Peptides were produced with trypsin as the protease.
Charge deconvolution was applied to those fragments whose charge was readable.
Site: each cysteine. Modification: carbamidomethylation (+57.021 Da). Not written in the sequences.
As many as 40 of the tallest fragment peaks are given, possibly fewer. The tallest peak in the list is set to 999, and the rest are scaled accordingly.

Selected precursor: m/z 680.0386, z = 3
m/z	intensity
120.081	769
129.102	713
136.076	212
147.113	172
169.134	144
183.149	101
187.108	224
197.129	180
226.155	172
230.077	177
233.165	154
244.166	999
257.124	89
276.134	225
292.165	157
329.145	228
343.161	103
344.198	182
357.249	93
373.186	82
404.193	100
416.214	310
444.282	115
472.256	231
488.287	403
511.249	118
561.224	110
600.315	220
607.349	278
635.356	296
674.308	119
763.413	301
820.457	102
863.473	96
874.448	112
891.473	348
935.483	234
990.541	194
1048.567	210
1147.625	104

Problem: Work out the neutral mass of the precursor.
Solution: Take the m/z, subtract 1.00728, multiply what remains by 3, and you get 2037.094 Da.

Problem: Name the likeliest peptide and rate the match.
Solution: KYPVFQQVIDNVYSIPK [0.99]

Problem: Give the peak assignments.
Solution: 120.081 F immonium, 129.102 y_1-H2O+, 136.076 Y immonium, 147.113 y_1+, 169.134 int(PV-CO), 197.129 int(PV), 226.155 y_2-H2O+, 230.077 int(DN), 244.166 y_2+, 257.124 int(QQ), 276.134 int(FQ), 292.165 b_2+, 329.145 int(DNV), 343.161 int(IDN), 344.198 int(PVF), 357.249 y_3+, 404.193 int(FQQ), 444.282 y_4+, 472.256 int(PVFQ), 488.287 b_4+, 600.315 int(PVFQQ), 607.349 y_5+, 635.356 b_5+, 763.413 b_6+, 820.457 y_7+, 863.473 a_7+, 874.448 b_7-NH3+, 891.473 b_7+, 935.483 y_8+, 990.541 b_8+, 1048.567 y_9+, 1147.625 y_10+

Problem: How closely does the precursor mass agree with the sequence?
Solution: The error is +0.2 ppm relative to the theoretical m/z of 680.0384.

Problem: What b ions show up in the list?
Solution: b2, b4, b5, b6, b7 and b8.